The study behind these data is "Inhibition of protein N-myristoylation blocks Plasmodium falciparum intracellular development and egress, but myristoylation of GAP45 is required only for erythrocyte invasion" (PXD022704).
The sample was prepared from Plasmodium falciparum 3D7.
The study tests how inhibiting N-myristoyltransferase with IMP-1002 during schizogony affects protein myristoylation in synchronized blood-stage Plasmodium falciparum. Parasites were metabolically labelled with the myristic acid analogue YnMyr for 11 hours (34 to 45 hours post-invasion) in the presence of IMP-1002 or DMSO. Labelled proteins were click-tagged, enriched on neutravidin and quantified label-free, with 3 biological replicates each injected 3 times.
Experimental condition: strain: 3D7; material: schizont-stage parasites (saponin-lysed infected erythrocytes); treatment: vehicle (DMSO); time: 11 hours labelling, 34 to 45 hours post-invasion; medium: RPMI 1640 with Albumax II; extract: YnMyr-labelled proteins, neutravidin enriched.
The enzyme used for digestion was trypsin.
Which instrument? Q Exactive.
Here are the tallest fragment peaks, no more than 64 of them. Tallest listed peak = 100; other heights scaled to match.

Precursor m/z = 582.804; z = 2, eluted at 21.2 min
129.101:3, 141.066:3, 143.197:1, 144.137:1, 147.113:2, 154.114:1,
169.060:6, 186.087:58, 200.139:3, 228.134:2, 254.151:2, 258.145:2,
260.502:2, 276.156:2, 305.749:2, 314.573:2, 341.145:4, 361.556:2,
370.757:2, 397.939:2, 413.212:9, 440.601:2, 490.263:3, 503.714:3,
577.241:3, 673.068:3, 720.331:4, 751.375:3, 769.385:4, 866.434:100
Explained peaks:
| m/z | ion |
|---|---|
| 147.11 | y1 |
| 276.16 | y2 |
| 413.21 | y3 |
| 769.39 | y6 |
| 866.43 | y7 |
| 490.26 | y8^2 |
| 186.09 | b2 |
| 129.10 | y1-H2O |
| 258.15 | y2-H2O |
| 751.38 | y6-H2O |
| 169.06 | b2-NH3 |
| 200.14 | int(NL-CO) |
| 228.13 | int(NL) |
| 341.15 | int(PEN) |
| 720.33 | int(PENIHE) |
Ranked matches:
1. ANLPENIHEK (99%)
Modifications: none
Cleavages seen: 6 of 9
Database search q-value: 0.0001
From protein: Sortilin (PF3D7_1451800, Q8IKV8)
Protein positions: 327-336
Protein's organism: Plasmodium falciparum
Order taken from the database: A1-N2, E5-I7